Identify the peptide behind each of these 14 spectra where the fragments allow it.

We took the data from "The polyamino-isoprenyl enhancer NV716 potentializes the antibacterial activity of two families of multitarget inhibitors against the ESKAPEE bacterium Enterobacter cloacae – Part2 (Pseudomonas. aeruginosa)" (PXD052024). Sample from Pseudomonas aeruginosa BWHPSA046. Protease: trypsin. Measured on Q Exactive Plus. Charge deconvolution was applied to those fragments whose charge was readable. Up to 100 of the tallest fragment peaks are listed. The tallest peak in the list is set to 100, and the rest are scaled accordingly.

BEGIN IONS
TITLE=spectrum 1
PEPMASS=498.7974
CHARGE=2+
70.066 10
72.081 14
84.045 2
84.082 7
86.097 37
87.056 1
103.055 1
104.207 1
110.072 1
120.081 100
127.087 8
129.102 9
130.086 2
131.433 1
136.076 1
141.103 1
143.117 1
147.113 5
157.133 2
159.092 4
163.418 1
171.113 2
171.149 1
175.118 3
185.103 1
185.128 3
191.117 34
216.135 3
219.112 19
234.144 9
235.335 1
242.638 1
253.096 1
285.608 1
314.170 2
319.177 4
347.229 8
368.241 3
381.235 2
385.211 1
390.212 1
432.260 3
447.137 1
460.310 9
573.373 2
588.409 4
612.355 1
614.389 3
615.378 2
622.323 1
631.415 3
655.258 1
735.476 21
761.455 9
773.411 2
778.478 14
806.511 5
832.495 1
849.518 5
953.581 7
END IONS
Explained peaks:
y1 147.113
y2 234.144
y3 347.229
y4 460.310
y5 631.415
y6 778.478
y7 849.518
b2 219.112
y1-H2O 129.102
y1-NH3 130.086
y2-H2O 216.135
y5-NH3 614.389
y6-NH3 761.455
y6-NH3 2+ 381.235
y7-NH3 832.495
a2 191.117
int. FK[+43.0058] 319.177
int. AFK[+43.0058] 390.212
int. FK[+43.0058]I 432.260
Imm-K-NH3 84.082
Imm-L/I 86.097
Imm-F 120.081
Candidate sequences:
* FAFK[+43.0058]ILSK - 0.90
Backbone bonds with an ion: 7 of 7; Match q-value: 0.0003; Neutral mass: 995.580 Da

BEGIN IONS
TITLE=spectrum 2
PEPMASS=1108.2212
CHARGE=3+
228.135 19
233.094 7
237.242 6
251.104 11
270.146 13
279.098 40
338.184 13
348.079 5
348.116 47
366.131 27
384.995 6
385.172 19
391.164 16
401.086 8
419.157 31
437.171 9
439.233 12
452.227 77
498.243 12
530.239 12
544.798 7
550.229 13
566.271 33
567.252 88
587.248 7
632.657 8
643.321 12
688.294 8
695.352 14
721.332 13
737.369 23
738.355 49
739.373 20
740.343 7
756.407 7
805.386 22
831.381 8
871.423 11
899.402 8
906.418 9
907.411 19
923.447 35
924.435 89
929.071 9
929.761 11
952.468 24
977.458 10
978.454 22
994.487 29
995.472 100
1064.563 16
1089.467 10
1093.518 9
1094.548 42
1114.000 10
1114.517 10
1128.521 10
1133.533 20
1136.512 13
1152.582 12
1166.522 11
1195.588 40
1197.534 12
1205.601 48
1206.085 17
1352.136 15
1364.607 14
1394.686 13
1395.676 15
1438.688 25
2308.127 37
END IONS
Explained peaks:
b8 805.386
b9 906.418
b11-H2O 1114.517
Candidate sequences:
* PTLGSYADTPEKLQAM[+15.9949]ADELFGLIERGDIR - 0.25
* FVIVTDDDIDARDWNDVIWAITTRMDPK isolated at M+2 - 0.15
Different peptides fit this precursor.
Neutral mass: 3321.642 Da

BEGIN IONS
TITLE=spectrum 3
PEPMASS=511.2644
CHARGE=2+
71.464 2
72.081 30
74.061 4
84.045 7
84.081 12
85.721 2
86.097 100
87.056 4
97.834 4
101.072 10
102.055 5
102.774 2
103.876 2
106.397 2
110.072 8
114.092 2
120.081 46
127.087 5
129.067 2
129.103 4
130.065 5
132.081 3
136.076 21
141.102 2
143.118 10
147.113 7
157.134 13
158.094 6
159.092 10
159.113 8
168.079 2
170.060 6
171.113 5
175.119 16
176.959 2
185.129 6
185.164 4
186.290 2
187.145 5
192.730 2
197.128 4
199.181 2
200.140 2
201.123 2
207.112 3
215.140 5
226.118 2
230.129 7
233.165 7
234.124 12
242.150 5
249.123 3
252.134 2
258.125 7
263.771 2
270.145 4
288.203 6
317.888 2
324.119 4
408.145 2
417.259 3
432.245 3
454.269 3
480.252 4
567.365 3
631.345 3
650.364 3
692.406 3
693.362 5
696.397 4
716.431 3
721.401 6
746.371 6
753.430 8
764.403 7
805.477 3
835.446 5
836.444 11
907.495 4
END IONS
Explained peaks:
y1 175.119
y3 417.259
y5 693.362
y6 764.403
y7 835.446
b2 258.125
y1-NH3 158.094
a2 230.129
Imm-E-H2O 84.045
Imm-E 102.055
Imm-F 120.081
Imm-W 159.092
Candidate sequences:
* WAAFEAK[+43.0058]R - 0.70
Neutral mass: 1020.514 Da

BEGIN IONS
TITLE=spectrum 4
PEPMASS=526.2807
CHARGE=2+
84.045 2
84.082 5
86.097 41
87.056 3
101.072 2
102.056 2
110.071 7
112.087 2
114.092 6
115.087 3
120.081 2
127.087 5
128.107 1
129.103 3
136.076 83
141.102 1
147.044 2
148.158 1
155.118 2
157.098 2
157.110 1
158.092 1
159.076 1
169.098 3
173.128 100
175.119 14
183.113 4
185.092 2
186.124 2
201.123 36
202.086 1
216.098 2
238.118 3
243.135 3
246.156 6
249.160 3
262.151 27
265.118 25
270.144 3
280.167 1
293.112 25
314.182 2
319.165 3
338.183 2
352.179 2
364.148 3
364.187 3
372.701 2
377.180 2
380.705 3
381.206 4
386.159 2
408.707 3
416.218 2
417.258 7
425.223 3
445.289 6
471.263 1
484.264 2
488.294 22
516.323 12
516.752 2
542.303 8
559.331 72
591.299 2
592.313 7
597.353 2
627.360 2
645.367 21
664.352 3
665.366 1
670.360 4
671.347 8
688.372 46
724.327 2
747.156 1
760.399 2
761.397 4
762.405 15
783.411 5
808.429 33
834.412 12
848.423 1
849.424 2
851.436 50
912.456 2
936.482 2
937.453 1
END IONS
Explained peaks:
y1 175.119
y2 246.156
y3 417.258
y4 488.294
y5 559.331
y5 2+ 280.167
y6 688.372
y7 851.436
b2 201.123
b3 364.187
y1-H2O 157.110
y1-NH3 158.092
y4-NH3 471.263
y5-NH3 542.303
y6-H2O 670.360
y6-NH3 671.347
y7-NH3 834.412
b2-H2O 183.113
a2 173.128
int. YE-CO 265.118
int. YE 293.112
int. AAK[+43.0058] 314.182
int. YEA 364.148
Imm-E-H2O 84.045
Imm-L/I 86.097
Imm-E 102.056
Imm-R-NH3 112.087
Imm-Y 136.076
Candidate sequences:
* SLYEAAK[+43.0058]AR - 0.90
Backbone bonds with an ion: 7 of 8; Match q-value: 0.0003; Neutral mass: 1050.547 Da

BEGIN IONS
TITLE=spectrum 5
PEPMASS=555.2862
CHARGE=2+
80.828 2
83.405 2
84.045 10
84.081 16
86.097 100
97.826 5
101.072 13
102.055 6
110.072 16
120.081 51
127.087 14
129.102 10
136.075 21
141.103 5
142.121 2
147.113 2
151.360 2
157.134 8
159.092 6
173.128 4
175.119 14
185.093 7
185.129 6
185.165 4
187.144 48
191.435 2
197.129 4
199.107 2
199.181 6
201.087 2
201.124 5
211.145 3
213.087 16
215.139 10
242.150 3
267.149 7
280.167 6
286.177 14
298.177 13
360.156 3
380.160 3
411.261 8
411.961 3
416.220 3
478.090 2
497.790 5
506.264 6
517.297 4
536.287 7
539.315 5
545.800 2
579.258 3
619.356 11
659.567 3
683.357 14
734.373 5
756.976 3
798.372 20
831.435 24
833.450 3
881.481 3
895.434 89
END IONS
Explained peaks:
y1 175.119
y4 536.287
y5 683.357
y7 895.434
b2 215.139
y5-CH4SO 619.356
y7-CH4SO 831.435
b2-H2O 197.129
a2 187.144
int. PD-CO 185.093
int. LP 211.145
int. PD 213.087
int. PDF 360.156
Imm-L/I 86.097
Imm-F 120.081
Candidate sequences:
* TLPDFIM[+15.9949]TR - 0.99
Backbone bonds with an ion: 4 of 8; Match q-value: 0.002; Protein: Aconitate hydratase B (acnB, Q9I2V5); Position in protein: 462-470; Taxon: Pseudomonas aeruginosa; Neutral mass: 1108.558 Da

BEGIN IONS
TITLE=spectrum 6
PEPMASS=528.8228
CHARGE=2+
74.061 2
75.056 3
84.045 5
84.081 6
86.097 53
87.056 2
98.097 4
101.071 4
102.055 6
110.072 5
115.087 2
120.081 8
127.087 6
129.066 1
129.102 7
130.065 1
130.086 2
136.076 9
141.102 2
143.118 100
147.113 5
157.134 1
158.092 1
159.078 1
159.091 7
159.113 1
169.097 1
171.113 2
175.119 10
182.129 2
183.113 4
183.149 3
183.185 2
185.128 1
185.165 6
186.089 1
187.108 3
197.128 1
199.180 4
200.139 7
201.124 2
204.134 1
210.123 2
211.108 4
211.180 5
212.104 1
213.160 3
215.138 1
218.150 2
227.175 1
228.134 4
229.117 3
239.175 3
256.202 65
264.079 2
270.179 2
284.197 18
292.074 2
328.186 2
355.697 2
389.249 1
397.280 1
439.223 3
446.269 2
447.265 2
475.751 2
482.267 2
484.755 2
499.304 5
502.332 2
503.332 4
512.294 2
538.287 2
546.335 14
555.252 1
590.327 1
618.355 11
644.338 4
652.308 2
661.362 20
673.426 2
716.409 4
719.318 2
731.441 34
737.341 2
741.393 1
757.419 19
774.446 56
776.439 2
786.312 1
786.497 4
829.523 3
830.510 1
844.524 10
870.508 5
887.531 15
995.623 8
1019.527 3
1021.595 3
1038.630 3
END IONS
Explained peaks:
y1 147.113
y2 218.150
y3 389.249
y4 502.332
y7 829.523
b2 228.134
y1-H2O 129.102
y1-NH3 130.086
y2-NH3 201.124
b2-H2O 210.123
b2-NH3 211.108
b4-NH3 439.223
b5-NH3 538.287
b8-NH3 2+ 447.265
a1 101.071
a2 200.139
Imm-Q-NH3 84.045
Imm-K-NH3 84.081
Imm-L/I 86.097
Candidate sequences:
* QVLDVLK[+43.0058]AK - 0.40
Neutral mass: 1055.631 Da

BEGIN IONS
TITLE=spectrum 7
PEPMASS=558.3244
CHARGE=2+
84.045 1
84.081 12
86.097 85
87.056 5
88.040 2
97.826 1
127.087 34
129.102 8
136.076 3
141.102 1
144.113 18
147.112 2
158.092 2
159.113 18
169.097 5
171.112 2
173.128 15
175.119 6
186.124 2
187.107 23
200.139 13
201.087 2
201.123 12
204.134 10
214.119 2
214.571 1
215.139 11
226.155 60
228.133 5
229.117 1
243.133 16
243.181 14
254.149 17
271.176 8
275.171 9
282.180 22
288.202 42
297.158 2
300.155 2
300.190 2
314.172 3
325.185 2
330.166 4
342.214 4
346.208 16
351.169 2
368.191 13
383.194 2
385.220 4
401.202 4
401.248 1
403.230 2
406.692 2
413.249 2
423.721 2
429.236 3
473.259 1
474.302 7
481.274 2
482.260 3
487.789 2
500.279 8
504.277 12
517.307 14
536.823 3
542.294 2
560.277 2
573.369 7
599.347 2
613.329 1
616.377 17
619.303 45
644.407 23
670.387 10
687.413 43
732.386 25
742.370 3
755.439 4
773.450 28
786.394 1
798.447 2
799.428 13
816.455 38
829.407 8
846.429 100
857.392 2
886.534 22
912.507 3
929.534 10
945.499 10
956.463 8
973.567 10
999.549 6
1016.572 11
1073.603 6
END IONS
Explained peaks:
y1 147.112
y2 204.134
y3 275.171
y4 346.208
y5 517.307
y6 616.377
y7 687.413
y8 816.455
y9 929.534
y10 1016.572
b2 187.107
b3 300.190
b4 429.236
b9 912.507
y1-H2O 129.102
y2-H2O 186.124
y7-NH3 670.387
y8-H2O 798.447
y8-NH3 799.428
y10-NH3 999.549
b2-H2O 169.097
b3-H2O 282.180
b5-H2O 482.260
a2 159.113
int. EAV 300.155
int. IEA 314.172
int. SIE 330.166
int. AVK[+43.0058] 342.214
int. SIEA 401.202
int. AVK[+43.0058]A 413.249
Imm-E-H2O 84.045
Imm-K-NH3 84.081
Imm-L/I 86.097
Candidate sequences:
* VSIEAVK[+43.0058]AAGK - 0.90
Backbone bonds with an ion: 10 of 10; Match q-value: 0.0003; Neutral mass: 1114.634 Da

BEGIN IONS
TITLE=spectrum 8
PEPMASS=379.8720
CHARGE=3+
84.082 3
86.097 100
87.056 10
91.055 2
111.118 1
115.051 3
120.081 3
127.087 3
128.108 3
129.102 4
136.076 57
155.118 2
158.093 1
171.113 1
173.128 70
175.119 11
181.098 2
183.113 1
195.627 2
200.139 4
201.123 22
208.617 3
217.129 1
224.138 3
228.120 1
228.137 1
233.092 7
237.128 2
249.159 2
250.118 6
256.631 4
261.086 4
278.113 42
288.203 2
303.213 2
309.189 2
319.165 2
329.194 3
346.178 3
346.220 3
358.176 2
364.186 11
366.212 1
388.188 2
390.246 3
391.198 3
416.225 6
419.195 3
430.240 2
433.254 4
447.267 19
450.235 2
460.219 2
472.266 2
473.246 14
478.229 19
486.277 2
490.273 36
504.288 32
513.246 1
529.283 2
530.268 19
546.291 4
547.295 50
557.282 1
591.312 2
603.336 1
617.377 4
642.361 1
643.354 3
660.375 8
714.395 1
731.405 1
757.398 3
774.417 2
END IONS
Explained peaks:
y1 175.119
y2 346.220
y3 433.254
y3 2+ 217.129
y4 490.273
y5 547.295
y6 660.375
y7 774.417
b2 201.123
b3 364.186
b4 478.229
b5 591.312
y1-NH3 158.093
y2-NH3 329.194
y3-NH3 416.225
y3-NH3 2+ 208.617
y4-H2O 472.266
y4-NH3 473.246
y4-NH3 2+ 237.128
y5-H2O 529.283
y5-NH3 530.268
y6-NH3 643.354
y7-NH3 757.398
b2-H2O 183.113
b3-H2O 346.178
b4-H2O 460.219
a2 173.128
a4 450.235
int. GG 115.051
int. LG 171.113
int. YN-CO 250.118
int. YN 278.113
int. LYN 391.198
Imm-L/I 86.097
Imm-N 87.056
Imm-Y 136.076
Candidate sequences:
* SLYNLGGSK[+43.0058]R - 0.90
Backbone bonds with an ion: 8 of 9; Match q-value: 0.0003; Protein: Keratin, type II cytoskeletal 5 (KRT5, P13647); Position in protein: 64-73; Taxon: Homo sapiens; Neutral mass: 1136.594 Da

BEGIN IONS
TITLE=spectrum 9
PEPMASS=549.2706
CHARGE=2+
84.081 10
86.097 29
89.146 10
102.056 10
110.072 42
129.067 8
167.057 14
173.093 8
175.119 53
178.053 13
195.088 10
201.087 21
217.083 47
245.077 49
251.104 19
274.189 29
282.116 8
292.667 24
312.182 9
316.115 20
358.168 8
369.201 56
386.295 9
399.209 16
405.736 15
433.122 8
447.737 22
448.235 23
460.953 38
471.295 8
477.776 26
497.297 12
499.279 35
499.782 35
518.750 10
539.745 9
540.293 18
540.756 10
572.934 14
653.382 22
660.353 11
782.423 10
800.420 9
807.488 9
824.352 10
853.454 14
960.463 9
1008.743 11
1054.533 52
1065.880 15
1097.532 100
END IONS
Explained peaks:
y1 175.119
y2 312.182
y3 369.201
y4 540.293
y5 653.382
y6 782.423
y7 853.454
b2 245.077
b3 316.115
a2 217.083
prec-NH3 2+ 540.756
prec 1097.532
Imm-L/I 86.097
Imm-E 102.056
Imm-H 110.072
Candidate sequences:
* DEAEIK[+43.0058]GHR - 0.90
Backbone bonds with an ion: 7 of 8; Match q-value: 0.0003; Neutral mass: 1096.527 Da

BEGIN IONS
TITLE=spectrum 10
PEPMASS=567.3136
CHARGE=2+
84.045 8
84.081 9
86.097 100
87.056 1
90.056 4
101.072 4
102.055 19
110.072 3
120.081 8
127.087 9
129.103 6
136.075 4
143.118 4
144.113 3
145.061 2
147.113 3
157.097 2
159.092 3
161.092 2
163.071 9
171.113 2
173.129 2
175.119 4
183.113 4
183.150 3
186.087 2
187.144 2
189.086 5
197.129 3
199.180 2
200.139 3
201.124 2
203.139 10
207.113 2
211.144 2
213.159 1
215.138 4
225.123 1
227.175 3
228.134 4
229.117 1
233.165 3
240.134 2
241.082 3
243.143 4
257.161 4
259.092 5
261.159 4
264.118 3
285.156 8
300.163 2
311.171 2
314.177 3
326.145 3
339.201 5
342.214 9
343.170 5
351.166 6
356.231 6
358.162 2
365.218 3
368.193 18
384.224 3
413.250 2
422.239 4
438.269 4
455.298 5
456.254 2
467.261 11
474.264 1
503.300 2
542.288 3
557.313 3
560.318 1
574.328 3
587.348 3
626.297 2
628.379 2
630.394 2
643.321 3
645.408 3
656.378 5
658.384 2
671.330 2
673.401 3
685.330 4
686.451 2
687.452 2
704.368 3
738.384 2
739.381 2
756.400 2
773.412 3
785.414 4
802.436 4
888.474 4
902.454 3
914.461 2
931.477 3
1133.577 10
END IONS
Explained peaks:
y1 90.056
y2 203.139
b2 261.159
b4 503.300
b5 574.328
b6 673.401
b7 802.436
b8 931.477
y3-H2O 314.177
y5-H2O 542.288
b5-NH3 557.313
b6-NH3 656.378
b7-NH3 785.414
b8-NH3 914.461
a2 233.165
a6 645.408
int. K[+43.0058]AV 342.214
int. VEE 358.162
int. AK[+43.0058]AV 413.250
Imm-E-H2O 84.045
Imm-L/I 86.097
Imm-E 102.055
Imm-F 120.081
Candidate sequences:
* LFAK[+43.0058]AVEELA - 0.70
* [+43.0058]-LFAKAVEELA - 0.05
Positional isomers that this scan does not fully resolve.
Neutral mass: 1132.613 Da

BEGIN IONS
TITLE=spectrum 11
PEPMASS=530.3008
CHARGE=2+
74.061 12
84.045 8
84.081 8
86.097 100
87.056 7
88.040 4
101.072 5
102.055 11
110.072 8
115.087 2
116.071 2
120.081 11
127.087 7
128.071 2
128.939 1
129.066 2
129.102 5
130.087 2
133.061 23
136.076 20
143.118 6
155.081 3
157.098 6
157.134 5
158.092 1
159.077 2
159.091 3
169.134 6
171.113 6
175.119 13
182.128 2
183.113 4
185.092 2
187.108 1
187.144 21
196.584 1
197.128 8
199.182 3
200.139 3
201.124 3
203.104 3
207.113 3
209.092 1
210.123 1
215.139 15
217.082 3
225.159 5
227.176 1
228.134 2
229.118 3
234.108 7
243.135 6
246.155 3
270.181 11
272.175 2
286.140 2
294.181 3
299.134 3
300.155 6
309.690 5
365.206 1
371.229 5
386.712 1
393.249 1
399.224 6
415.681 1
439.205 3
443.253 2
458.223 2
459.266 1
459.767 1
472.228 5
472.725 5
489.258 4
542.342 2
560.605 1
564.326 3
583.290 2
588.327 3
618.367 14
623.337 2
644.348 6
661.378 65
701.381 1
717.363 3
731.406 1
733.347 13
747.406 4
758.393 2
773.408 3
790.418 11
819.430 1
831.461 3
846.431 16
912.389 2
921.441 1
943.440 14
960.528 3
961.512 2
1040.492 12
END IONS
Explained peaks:
y1 175.119
y2 246.155
y4 564.326
y5 661.378
y6 790.418
y8 960.528
b2 157.098
b3 270.181
b4 399.224
y1-NH3 158.092
y5-NH3 644.348
y6-H2O 2+ 386.712
a2 129.102
a4 371.229
int. GLE 300.155
Imm-E-H2O 84.045
Imm-L/I 86.097
Imm-E 102.055
Imm-F 120.081
Candidate sequences:
* VGLEPFK[+43.0058]AR - 0.90
Backbone bonds with an ion: 7 of 8; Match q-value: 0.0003; Neutral mass: 1058.587 Da

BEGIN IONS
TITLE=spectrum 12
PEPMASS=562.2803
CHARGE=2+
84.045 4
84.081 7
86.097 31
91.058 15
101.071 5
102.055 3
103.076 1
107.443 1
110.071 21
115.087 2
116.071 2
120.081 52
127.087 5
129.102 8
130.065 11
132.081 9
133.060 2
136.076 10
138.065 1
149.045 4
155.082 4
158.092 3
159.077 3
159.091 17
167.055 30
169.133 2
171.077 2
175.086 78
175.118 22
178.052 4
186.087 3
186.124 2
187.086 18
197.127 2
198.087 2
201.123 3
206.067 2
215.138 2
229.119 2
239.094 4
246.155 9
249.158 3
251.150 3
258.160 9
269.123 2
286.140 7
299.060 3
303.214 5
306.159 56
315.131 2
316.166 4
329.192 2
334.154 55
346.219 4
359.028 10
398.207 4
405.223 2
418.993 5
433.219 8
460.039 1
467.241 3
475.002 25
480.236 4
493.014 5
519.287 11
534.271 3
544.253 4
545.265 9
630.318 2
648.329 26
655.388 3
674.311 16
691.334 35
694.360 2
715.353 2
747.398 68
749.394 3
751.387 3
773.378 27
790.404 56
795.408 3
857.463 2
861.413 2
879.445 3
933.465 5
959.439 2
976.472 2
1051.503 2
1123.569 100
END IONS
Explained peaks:
y1 175.118
y2 346.219
y5 691.334
y6 790.404
b2 334.154
b3 433.219
y1-NH3 158.092
y2-NH3 329.192
y4-NH3 545.265
y5-NH3 674.311
y6-NH3 773.378
y7-NH3 2+ 480.236
b4-H2O 544.253
a2 306.159
a3 405.223
Imm-E-H2O 84.045
Imm-E 102.055
Imm-F 120.081
Imm-W 159.091
Candidate sequences:
* FWVESEK[+43.0058]R - 0.90
Backbone bonds with an ion: 4 of 7; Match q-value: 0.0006; Protein: Large ribosomal subunit protein bL28 (rpmB, Q9HTN8); Position in protein: 38-45; Taxon: Pseudomonas aeruginosa; Neutral mass: 1122.546 Da

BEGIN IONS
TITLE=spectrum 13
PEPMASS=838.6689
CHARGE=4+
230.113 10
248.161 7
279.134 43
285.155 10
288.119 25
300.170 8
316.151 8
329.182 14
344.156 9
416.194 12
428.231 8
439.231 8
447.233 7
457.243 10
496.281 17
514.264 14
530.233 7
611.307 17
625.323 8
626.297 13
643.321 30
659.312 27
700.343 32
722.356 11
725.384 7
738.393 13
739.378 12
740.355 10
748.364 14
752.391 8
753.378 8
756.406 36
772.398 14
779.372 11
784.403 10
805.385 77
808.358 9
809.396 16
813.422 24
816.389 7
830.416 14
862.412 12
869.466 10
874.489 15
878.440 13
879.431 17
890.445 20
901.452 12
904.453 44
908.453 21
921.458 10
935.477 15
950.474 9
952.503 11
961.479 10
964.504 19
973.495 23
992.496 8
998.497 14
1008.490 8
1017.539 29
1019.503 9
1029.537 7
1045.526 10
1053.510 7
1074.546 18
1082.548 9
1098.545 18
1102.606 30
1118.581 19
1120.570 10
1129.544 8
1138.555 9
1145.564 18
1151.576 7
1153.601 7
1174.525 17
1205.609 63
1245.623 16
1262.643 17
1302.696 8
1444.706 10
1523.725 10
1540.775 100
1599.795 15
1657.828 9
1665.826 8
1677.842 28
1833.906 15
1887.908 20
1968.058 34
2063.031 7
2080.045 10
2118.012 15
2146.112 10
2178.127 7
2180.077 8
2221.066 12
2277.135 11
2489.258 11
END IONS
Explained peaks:
y4 447.233
y6 659.312
y7 772.398
y8 901.452
y9 1029.537
y12 2+ 722.356
y13 1540.775
y13 3+ 514.264
y20 2178.127
y22 2+ 1153.601
b3 288.119
b11 1174.525
y13-NH3 1523.725
b27-NH3 2+ 1444.706
Candidate sequences:
* SEAFPTEHFGAPLGGSLIPWIDKELPN[+0.9840]GQSR - 0.85
Backbone bonds with an ion: 10 of 30; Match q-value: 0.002; Protein: Aspartate-semialdehyde dehydrogenase (asd, Q51344); Position in protein: 210-240; Taxon: Pseudomonas aeruginosa; Neutral mass: 3350.646 Da

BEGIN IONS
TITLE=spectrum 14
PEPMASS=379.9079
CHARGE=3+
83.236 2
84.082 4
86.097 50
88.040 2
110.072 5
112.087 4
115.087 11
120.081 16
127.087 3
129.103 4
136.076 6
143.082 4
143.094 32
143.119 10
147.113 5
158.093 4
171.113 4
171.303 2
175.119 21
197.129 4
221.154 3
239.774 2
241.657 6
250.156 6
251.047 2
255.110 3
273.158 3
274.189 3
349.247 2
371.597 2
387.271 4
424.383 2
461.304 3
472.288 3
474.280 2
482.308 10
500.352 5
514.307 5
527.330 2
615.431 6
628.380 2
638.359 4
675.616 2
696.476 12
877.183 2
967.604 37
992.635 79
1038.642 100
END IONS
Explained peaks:
y1 175.119
y2 274.189
y3 387.271
y4 500.352
y6 696.476
y8 967.604
y9 1038.642
b2 171.113
b6 638.359
y1-NH3 158.093
a2 143.119
int. PV 197.129
Imm-L/I 86.097
Imm-R-NH3 112.087
Candidate sequences:
* VAS[+27.9949]RPVLLVR - 0.80
* [+27.9949]-VASRPVLLVR - 0.05
Positional isomers that this scan does not fully resolve.
Protein: Universal stress protein (ALP65_03397, A0A069Q7U2); Position in protein: 140-149; Taxon: Pseudomonas aeruginosa; Neutral mass: 1136.702 Da